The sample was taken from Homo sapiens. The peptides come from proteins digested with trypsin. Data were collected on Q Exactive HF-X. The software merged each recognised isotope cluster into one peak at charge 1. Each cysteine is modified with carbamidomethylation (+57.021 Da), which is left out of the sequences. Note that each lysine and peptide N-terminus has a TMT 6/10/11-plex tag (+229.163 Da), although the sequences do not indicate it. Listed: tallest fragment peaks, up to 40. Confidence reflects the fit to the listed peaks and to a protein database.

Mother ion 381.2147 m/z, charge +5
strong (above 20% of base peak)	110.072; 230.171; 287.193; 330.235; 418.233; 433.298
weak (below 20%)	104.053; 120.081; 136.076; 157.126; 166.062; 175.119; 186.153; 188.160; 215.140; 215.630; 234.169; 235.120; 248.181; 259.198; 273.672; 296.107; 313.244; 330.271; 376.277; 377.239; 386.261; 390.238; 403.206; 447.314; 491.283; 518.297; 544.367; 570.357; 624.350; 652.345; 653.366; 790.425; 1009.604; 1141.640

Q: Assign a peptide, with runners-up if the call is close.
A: {"GMPHKCYHGK": 0.99}

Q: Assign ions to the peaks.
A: 104.053 (Imm-M), 110.072 (Imm-H), 136.076 (Imm-Y), 230.171 (cleaved tag), 235.120 (internal PH), 259.198 (a1), 287.193 (b1), 376.277 (y1), 390.238 (a2), 418.233 (b2), 433.298 (y2), 518.297 (internal KC), 570.357 (y3), 624.350 (a4), 652.345 (b4), 1009.604 (b5)

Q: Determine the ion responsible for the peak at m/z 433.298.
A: The peak at m/z 433.298 is the ion y2, which here means the last 2 residues (GK), charge 1+.

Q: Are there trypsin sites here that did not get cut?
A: 1 in total, after K5.

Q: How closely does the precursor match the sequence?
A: The calculated m/z equals 381.2147; accordingly, the error equals -0.1 ppm.

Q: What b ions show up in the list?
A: b1, b2, b4 and b5.